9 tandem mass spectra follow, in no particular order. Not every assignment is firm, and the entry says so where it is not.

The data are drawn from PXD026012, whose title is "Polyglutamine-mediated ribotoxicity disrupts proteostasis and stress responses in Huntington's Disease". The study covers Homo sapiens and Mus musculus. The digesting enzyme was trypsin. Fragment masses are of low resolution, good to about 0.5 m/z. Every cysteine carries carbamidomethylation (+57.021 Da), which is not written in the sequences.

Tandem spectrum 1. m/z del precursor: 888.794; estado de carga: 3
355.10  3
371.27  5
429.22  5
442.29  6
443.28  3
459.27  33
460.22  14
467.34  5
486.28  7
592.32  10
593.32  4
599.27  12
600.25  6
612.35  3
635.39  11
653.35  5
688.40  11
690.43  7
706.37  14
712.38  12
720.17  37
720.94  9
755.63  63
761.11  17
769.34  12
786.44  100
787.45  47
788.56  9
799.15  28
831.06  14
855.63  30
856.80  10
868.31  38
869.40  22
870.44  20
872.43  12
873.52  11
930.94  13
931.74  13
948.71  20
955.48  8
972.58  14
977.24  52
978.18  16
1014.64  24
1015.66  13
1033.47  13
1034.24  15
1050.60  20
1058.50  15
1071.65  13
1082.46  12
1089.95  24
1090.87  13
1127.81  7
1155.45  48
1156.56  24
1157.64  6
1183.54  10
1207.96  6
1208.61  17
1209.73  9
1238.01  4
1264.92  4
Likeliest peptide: [Carbamyl]-GPSADGALGVSISAPGGAIASVPNWTLR
Conf.: 40%
Next best: other (60%)
Fragment ions:
- 371.27: y3-H2O
- 599.27: b7
- 600.25: b7 M+1
- 653.35: b15-H2O²⁺
- 712.38: b8
- 720.17: y14²⁺
- 755.63: y15²⁺
- 769.34: b9 or y6-NH3
- 786.44: y6
- 787.45: y6 M+1
- 799.15: y16²⁺
- 855.63: y17²⁺
- 868.31: b10
- 869.40: b10 M+1
- 930.94: b22-H2O²⁺
- 948.71: y19²⁺
- 955.48: b11 or y8-NH3
- 972.58: y8
- 977.24: y20²⁺
- 1033.47: y21²⁺
- 1155.45: b13

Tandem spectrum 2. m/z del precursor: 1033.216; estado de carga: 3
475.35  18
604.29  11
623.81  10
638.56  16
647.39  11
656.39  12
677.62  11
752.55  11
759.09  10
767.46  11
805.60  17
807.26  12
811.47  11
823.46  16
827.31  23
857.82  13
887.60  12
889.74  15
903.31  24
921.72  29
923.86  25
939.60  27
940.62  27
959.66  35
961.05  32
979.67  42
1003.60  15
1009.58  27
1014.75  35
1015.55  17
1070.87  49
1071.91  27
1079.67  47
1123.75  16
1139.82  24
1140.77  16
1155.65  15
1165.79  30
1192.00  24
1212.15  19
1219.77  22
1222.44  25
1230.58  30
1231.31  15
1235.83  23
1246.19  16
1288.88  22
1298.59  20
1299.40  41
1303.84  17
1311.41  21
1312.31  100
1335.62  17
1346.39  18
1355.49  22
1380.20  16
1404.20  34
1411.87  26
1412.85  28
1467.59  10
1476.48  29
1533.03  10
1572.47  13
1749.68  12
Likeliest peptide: not identified

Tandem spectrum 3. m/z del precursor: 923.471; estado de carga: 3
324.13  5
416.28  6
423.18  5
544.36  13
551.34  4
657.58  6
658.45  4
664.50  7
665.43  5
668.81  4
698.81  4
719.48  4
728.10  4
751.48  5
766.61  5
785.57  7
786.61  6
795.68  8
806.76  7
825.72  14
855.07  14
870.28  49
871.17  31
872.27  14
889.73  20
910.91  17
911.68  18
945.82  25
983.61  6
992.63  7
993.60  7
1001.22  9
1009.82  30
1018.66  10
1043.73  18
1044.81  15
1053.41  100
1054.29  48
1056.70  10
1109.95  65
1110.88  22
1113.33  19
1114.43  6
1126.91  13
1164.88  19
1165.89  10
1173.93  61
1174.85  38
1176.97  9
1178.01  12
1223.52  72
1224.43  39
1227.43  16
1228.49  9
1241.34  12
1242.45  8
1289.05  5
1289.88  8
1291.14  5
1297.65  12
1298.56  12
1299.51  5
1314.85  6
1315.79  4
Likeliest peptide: YCVQLSQIQAQISALEEQLQQIR with a sodium ion in place of a proton (+21.982 Da); the site is not settled
Conf.: 90%
Fragment ions:
- 324.13: b2
- 416.28: y3
- 423.18: b3
- 544.36: y4
- 551.34: b4
- 657.58: y5
- 664.50: b5
- 668.81: y11²⁺
- 785.57: y6
- 945.82: y16²⁺
- 983.61: b17-H2O²⁺
- 1009.82: y17²⁺
- 1053.41: y18²⁺
- 1056.70: b18²⁺
- 1109.95: y19²⁺
- 1113.33: b19²⁺
- 1173.93: y20²⁺
- 1176.97: b20²⁺
- 1223.52: y21²⁺
- 1241.34: b21²⁺
- 1297.65: b22²⁺

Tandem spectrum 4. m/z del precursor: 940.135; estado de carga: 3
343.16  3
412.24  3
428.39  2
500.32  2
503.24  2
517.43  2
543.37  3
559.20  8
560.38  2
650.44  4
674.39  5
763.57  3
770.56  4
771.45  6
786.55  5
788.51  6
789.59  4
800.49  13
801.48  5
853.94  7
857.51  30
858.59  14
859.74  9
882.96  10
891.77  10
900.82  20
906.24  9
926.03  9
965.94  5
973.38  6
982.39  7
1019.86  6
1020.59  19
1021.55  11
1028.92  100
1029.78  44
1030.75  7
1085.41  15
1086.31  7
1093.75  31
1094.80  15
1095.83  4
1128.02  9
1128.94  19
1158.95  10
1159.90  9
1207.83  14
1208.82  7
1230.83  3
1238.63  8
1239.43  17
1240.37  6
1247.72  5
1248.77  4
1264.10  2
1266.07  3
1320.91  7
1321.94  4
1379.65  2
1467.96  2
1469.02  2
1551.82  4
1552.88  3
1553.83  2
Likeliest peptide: [Carbamyl]-EAVCFIPGEGHTLQEHQIVLVEGGR
Conf.: 35%
Next best: other (65%)
Fragment ions:
- 343.16: b3
- 500.32: y5-NH3
- 503.24: b4
- 517.43: y5
- 650.44: b5
- 882.96: y24³⁺
- 1028.92: y19²⁺
- 1085.41: y20²⁺ or b10-H2O
- 1158.95: y21²⁺
- 1238.63: y22²⁺

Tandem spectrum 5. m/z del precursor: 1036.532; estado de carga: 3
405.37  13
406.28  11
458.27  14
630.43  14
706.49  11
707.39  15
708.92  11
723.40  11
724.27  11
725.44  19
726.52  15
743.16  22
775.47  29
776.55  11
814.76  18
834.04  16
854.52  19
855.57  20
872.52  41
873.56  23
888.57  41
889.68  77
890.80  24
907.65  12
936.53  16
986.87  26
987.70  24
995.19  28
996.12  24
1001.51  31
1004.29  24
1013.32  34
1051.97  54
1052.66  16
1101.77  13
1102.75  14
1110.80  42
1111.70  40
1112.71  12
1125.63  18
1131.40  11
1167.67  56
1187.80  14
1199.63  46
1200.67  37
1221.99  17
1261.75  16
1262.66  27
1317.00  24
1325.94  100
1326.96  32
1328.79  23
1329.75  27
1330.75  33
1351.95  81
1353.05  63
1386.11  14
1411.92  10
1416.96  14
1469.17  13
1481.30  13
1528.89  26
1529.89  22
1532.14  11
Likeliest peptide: VGETAPPNAYTVTDLVEYSIVIQQLSN[Deamidated]GK
Conf.: 75%
Next best: VGETAPPNAYTVTDLVEYSIVIQQ[Deamidated]LSNGK (5%); VGETAPPNAYTVTDLVEYSIVIQ[Deamidated]QLSNGK (5%)
Fragment ions, assuming the first:
- 458.27: b5
- 630.43: y6-NH3
- 708.92: b14²⁺
- 775.47: y7
- 776.55: y7 M+1
- 888.57: y8
- 1004.29: y18²⁺
- 1101.77: b11 or b21-H2O²⁺
- 1110.80: b21²⁺
- 1187.80: y11
- 1325.94: y24²⁺
- 1351.95: b25²⁺
- 1411.92: y26²⁺
- 1481.30: b28²⁺

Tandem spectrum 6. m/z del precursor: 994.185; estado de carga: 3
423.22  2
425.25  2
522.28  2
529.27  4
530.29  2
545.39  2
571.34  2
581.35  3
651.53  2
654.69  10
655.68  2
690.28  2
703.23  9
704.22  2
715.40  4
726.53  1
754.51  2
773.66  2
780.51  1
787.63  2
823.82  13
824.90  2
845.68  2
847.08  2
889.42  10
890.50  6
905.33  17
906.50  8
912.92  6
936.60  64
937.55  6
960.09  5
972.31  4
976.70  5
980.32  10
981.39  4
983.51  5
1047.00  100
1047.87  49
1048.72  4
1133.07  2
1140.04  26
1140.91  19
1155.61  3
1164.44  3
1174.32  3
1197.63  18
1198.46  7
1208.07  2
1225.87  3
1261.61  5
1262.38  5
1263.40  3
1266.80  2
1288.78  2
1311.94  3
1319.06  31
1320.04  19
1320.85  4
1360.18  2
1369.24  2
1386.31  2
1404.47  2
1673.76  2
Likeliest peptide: [Carbamyl]-MAVDQDWPSVYPVAAPFKPSAVPLPVR
Conf.: 35%
Next best: other (65%)
Fragment ions:
- 581.35: y5
- 654.69: y12²⁺
- 703.23: b6
- 704.22: b6 M+1
- 823.82: y16²⁺
- 889.42: b7
- 890.50: b7 M+1
- 905.33: y17²⁺
- 936.60: y26³⁺
- 1047.00: y20²⁺
- 1140.04: y21²⁺
- 1155.61: b10-NH3
- 1197.63: y22²⁺
- 1319.06: y24²⁺
- 1673.76: b15

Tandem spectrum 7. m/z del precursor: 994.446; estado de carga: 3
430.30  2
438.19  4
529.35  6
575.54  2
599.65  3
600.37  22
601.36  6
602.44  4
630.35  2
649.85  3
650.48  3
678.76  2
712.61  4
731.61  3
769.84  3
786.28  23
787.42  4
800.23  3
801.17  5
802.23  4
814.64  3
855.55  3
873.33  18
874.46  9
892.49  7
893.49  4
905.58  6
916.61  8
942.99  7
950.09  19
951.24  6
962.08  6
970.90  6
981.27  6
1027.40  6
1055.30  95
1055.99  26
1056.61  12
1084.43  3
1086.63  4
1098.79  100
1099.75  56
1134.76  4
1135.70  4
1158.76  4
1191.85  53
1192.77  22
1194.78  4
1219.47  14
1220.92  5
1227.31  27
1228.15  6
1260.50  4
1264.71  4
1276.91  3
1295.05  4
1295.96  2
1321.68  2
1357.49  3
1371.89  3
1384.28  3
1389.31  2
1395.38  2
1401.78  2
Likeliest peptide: [Carbamyl]-LLCVAWSPLDPDCIYSGADDFCVHK
Conf.: 40%
Next best: other (60%)
Fragment ions:
- 430.30: b3
- 529.35: b4
- 600.37: b5
- 601.36: b5 M+1
- 855.55: b7-H2O
- 873.33: b7
- 874.46: b7 M+1
- 892.49: y15²⁺
- 950.09: y16²⁺
- 1055.30: y18²⁺
- 1098.79: y19²⁺
- 1191.85: y20²⁺
- 1227.31: y21²⁺

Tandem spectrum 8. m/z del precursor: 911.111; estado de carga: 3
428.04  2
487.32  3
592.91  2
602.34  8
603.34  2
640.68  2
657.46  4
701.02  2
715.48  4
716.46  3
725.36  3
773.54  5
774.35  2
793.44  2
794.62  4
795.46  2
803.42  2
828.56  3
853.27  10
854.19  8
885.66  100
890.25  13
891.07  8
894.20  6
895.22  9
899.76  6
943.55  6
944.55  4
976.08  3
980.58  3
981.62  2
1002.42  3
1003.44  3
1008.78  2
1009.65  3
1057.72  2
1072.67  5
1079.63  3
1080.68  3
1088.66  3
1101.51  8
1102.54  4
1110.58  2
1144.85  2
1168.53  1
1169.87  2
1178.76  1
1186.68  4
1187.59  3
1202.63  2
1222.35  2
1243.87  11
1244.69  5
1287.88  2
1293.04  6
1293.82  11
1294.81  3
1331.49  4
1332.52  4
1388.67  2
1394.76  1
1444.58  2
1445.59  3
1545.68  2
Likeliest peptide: [Carbamyl]-QEDKDDLDVTELTNEDLLDQLVK
Conf.: 80%
Next best: other (20%)
Fragment ions:
- 487.32: y4
- 602.34: y5
- 603.34: y5 M+1
- 715.48: y6
- 773.54: b13²⁺
- 828.56: y7
- 885.66: b15-H2O²⁺
- 895.22: b15²⁺
- 943.55: y8
- 944.55: y8 M+1
- 1002.42: b8
- 1003.44: b8 M+1
- 1072.67: y9
- 1101.51: b9
- 1102.54: b9 M+1
- 1186.68: y10
- 1187.59: y10 M+1
- 1202.63: b10
- 1243.87: b21²⁺
- 1331.49: b11
- 1332.52: b11 M+1
- 1444.58: b12
- 1545.68: b13

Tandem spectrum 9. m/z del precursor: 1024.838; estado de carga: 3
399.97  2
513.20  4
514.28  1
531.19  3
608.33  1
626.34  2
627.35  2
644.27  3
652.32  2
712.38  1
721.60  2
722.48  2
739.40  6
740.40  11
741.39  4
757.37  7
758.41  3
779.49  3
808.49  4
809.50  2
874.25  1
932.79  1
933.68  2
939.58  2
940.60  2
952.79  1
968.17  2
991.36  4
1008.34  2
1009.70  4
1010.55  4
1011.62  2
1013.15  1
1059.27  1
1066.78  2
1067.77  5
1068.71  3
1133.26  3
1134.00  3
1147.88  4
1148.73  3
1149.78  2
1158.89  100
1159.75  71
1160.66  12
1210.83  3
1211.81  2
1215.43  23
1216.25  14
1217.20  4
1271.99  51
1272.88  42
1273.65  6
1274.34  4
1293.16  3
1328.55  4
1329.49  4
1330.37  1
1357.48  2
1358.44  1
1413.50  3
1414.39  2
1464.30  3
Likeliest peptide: none found